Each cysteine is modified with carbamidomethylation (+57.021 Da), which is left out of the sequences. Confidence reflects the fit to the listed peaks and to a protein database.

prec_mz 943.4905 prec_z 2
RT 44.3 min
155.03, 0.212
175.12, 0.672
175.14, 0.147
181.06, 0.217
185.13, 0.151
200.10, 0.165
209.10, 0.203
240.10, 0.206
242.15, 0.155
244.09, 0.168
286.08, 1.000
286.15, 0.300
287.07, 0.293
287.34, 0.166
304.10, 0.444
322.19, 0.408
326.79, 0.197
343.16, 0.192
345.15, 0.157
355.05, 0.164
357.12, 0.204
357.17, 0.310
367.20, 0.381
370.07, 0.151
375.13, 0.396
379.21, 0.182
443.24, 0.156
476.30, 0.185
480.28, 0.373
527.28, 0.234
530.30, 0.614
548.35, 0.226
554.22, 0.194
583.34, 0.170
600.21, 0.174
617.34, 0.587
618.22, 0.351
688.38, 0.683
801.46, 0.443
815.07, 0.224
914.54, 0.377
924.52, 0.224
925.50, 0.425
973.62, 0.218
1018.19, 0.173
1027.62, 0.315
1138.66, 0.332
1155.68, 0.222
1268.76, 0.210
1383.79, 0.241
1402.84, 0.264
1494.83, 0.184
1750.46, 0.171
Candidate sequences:
1. [Acetyl]-NM[Oxidation]AQDIQLLIAHLGYK, medium, 80%
2. other, very low, 20%
Measured neutral mass: 1884.966 Da
Annotation: 286.08 is b2-H2O, 688.38 is y6, 617.34 is y5, 304.10 is b2, 801.46 is y7, 322.19 is int. IAH, 375.13 is b3, 367.20 is y3, 914.54 is y8, 480.28 is y4, 618.22 is b5, 1138.66 is y10-NH3, 1027.62 is y9, 357.17 is int. QDI, 287.07 is b2-NH3, 1383.79 is y12, 1155.68 is y10, 1268.76 is y11, 240.10 is b2-CH4SO, 357.12 is b3-H2O, 209.10 is int. AH, 554.22 is b5-CH4SO, 1494.83 is y13-NH3, 600.21 is b5-H2O, 244.09 is int. QD, 200.10 is int. AQ, 242.15 is int. IQ, 185.13 is int. IA

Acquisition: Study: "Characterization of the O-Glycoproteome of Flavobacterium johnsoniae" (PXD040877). In terms of species, the sample is from Flavobacterium johnsoniae UW101. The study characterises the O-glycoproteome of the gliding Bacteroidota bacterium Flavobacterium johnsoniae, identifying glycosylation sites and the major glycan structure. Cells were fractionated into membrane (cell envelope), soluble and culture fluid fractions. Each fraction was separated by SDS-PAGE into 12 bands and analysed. Cells fractionated into membrane, soluble and culture fluid; SDS-PAGE, 12 gel bands excised, in-gel trypsin digestion; label-free LC-MS/MS on Orbitrap Fusion Lumos. Recorded for this sample: strain: UW101; material: soluble fraction; extract: SDS-PAGE gel bands, trypsin digest. Digest: trypsin. The mass spectrometer used for acquisition was Orbitrap Fusion Lumos.